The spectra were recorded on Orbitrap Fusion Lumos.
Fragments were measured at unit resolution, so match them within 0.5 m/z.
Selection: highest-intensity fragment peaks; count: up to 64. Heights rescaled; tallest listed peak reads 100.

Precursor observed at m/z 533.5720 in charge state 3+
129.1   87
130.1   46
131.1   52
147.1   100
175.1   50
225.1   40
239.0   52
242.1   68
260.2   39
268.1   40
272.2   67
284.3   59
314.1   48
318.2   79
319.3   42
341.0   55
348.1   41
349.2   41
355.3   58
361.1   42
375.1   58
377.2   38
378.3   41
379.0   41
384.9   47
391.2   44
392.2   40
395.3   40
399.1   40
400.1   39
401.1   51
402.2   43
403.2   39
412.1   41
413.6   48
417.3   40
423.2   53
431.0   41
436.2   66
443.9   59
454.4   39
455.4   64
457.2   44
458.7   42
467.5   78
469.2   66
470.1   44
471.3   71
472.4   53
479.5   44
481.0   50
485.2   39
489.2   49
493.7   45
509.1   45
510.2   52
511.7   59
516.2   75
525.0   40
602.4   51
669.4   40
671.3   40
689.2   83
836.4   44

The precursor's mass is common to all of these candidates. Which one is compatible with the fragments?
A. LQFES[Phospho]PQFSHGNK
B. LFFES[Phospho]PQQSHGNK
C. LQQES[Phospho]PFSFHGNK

C.

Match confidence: 98%
Annotation: 147.1 = y1 | 318.2 = y3 | 602.4 = y5 | 689.2 = y6 | 836.4 = y7 | 467.5 = y8 2+ | 242.1 = b2